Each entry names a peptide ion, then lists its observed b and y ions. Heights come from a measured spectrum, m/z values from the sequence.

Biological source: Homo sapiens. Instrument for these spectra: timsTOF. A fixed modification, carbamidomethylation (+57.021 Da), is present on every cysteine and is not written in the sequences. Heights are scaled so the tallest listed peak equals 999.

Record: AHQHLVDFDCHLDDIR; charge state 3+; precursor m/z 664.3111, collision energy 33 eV
288.203 396 y2
337.162 161 b3
403.230 148 y3
464.719 349 y7 2+
474.221 490 b4
518.257 999 y4
587.305 127 b5
612.267 577 b10 2+
631.341 758 y5
653.280 550 y10 2+
702.814 603 y11 2+
759.356 557 y12 2+
768.400 261 y6
801.400 442 b7
827.886 543 y13 2+
852.365 322 b14 2+
891.915 516 y14 2+
908.907 630 b15 2+
928.431 523 y7
1043.458 87 y8
1063.496 322 b9
1190.526 483 y9

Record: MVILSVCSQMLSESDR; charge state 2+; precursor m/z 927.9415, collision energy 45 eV
344.200 999 b3
457.284 607 b4
506.221 835 y4
593.253 658 y5
706.337 835 y6
803.415 948 b7
837.377 341 y7
965.436 847 y8
1018.506 443 b9
1052.468 670 y9
1212.498 645 y10
1262.630 683 b11
1311.567 253 y11

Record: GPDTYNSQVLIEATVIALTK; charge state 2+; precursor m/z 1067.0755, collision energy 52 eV
270.108 999 b3
371.156 731 b4
432.282 387 y4
644.434 624 y6
648.262 422 b6
945.562 214 y9
962.421 351 b9
1075.505 547 b10
1171.730 256 y11
1188.589 155 b11
1270.798 422 y12
1398.857 244 y13

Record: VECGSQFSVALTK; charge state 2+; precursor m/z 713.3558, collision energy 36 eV
389.149 999 b3
618.382 632 y6
765.451 133 y7
893.509 622 y8
980.541 673 y9
1037.563 367 y10
1197.593 826 y11
1326.636 92 y12

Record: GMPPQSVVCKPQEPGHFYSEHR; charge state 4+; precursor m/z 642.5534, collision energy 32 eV
312.178 372 y2
528.253 561 y4
565.262 853 y9 2+
691.316 408 y5
742.339 999 y12 2+
768.371 525 b14 2+
796.402 277 b8
838.384 314 y6
886.402 387 y14 2+
935.936 766 y15 2+
1028.987 350 y17 2+
1032.465 284 y8
1129.517 197 y9

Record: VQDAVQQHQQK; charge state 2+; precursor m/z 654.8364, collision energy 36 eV
796.406 975 y6
895.474 452 y7
906.443 999 b8
966.512 511 y8
1034.501 761 b9
1081.538 357 y9

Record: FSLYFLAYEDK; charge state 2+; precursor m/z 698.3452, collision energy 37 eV
235.108 376 b2
262.140 328 y2
348.192 364 b3
391.182 356 y3
511.255 404 b4
554.246 538 y4
625.283 999 y5
658.324 166 b5
738.367 898 y6
771.408 222 b6
885.435 821 y7
1048.499 579 y8
1161.583 206 y9
1248.615 36 y10

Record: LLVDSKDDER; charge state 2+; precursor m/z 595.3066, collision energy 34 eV
227.175 648 b2
304.162 734 y2
326.244 648 b3
419.188 585 y3
441.271 226 b4
534.215 695 y4
656.398 468 b6
662.310 819 y5
749.342 991 y6
864.369 663 y7
886.452 312 b8
963.438 515 y8
1015.494 999 b9
1076.522 687 y9

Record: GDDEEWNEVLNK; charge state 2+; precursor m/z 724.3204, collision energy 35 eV
261.156 172 y2
288.083 317 b3
374.240 601 y3
417.125 494 b4
473.308 258 y4
546.168 295 b5
602.351 279 y5
716.394 902 y6
732.247 440 b6
846.290 113 b7
902.473 542 y7
975.333 70 b8
1031.516 370 y8
1074.401 612 b9
1160.558 999 y9
1187.485 204 b10
1275.585 177 y10

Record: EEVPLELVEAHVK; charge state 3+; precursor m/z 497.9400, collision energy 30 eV
358.161 910 b3
383.240 999 y3
454.277 374 y4
455.214 544 b4
519.303 528 y9 2+
567.830 959 y10 2+
583.320 366 y5
682.388 487 y6
795.472 244 y7
924.515 495 y8

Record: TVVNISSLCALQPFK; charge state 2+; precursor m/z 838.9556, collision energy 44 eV
294.181 280 y2
391.234 330 y3
414.235 889 b4
527.319 539 b5
614.351 559 b6
632.377 639 y5
703.414 539 y6
863.444 500 y7
974.498 490 b9
976.528 130 y8
1045.535 310 b10
1063.560 110 y9
1150.593 999 y10
1158.619 490 b11
1263.677 100 y11
1530.798 450 b14

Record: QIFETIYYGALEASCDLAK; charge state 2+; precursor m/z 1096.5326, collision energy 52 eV
389.218 643 b3
619.309 567 b5
693.324 768 y6
732.393 999 b6
764.361 711 y7
893.403 547 y8
895.456 365 b7
1006.487 711 y9
1077.525 96 y10
1134.546 211 y11
1297.609 577 y12
1460.673 269 y13

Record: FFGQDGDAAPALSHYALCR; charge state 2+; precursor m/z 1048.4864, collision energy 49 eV
682.334 505 y5
906.425 550 y7
1187.599 281 y10
1190.548 573 b12
1277.580 999 b13

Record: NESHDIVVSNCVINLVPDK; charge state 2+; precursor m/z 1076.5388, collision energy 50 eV
262.140 999 y2
359.193 846 y3
583.211 623 b5
696.295 928 b6
795.363 517 b7
798.472 599 y7
894.432 106 b8
1095.506 611 b10
1255.537 423 b11